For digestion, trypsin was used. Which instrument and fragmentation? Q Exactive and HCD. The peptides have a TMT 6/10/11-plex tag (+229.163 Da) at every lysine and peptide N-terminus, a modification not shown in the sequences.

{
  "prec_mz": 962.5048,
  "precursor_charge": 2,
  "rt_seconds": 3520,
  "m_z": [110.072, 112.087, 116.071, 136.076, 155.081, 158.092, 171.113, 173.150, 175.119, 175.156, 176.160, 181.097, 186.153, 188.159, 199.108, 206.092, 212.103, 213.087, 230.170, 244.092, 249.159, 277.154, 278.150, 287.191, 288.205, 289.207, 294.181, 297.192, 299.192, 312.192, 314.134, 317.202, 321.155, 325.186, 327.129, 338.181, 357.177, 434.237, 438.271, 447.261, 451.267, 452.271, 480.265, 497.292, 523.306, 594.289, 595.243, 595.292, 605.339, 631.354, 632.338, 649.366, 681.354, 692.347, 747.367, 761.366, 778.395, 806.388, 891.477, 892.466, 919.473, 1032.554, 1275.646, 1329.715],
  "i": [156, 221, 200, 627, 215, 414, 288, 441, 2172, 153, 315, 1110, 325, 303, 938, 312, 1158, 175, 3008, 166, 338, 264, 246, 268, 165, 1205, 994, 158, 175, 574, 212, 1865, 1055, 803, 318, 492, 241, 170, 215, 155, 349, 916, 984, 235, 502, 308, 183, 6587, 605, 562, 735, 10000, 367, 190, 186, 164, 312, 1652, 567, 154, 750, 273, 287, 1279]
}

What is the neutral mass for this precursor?
(m/z − 1.00728) × 2 = 1922.995 Da.

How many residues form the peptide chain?
Its length is 14 residues.

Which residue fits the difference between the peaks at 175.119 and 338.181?
gap=163.062; residue=tyrosine (Y); residue mass=163.063

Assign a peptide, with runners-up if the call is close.
SYDPNIIQDPTIYR
Certainty: almost certain, 99%
Lower-ranked matches: none

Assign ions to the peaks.
immonium R-NH3: 112.09
immonium Y: 136.08
y1-NH3: 158.09
PT-CO internal: 171.11
y1: 175.12
PT-H2O internal: 181.10
PT internal: 199.11
PN internal: 212.10
DP internal: 213.09
intact tag: 230.17
QD internal: 244.09
IY-CO internal: 249.16
IY internal: 277.15
a1: 289.21
PTI-H2O internal: 294.18
PTI internal: 312.19
DPT internal: 314.13
b1: 317.20
y2-NH3: 321.16
PNI internal: 325.19
DPN internal: 327.13
y2: 338.18
IQD internal: 357.18
y3-NH3: 434.24
PNII internal: 438.27
y3: 451.27
a2: 452.27
b2: 480.27
b3: 595.29
y5-H2O: 631.35
y5-NH3: 632.34
y5: 649.37
PNIIQD internal: 681.35
b4: 692.35
y6-NH3: 747.37
a5: 778.40
b5: 806.39
a6: 891.48
b6: 919.47
b7: 1032.55
b9: 1275.65
y11: 1329.72

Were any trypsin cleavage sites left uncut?
None were missed.

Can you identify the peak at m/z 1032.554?
The peak at m/z 1032.554 is the ion b7, which here means the first 7 residues (SYDPNII), charge 1+.

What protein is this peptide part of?
Cyanate hydratase (CYN, A0A9D4W7E6, Pisum sativum), residues 77 to 90.